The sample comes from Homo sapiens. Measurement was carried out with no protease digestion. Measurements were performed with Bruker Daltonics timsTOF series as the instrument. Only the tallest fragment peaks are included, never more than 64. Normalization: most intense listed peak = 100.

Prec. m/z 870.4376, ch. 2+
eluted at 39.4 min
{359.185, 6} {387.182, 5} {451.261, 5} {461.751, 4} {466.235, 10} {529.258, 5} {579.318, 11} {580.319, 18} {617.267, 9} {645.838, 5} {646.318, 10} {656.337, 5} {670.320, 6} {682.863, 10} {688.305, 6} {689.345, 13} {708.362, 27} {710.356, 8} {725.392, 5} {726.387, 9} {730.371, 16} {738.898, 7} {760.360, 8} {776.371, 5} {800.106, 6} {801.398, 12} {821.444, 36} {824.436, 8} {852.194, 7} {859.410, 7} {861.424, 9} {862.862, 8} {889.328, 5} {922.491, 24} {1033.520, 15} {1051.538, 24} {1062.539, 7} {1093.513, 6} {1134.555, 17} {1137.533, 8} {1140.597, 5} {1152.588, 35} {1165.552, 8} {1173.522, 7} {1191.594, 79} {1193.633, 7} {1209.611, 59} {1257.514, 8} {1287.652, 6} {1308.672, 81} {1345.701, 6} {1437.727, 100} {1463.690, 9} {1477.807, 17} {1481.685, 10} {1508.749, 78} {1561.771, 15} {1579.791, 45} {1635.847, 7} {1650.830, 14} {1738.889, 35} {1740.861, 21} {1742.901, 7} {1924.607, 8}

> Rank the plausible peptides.
HQTVLELTETGVEAAAA [0.99]

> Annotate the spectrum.
int(ETGV) at 387.182, b8 2+ at 461.751, b4 at 466.235, b5 at 579.318, b12-H2O 2+ at 645.838, b12-NH3 2+ at 646.318, y8 at 689.345, b6 at 708.362, b13-H2O 2+ at 710.356, b7 at 821.444, p-H2O 2+ at 861.424, b8 at 922.491, b9-H2O at 1033.520, b9 at 1051.538, b10-H2O at 1134.555, b10 at 1152.588, b11-H2O at 1191.594, b11 at 1209.611, b12 at 1308.672, b13 at 1437.727, b14 at 1508.749, b15-H2O at 1561.771, b15 at 1579.791, b16 at 1650.830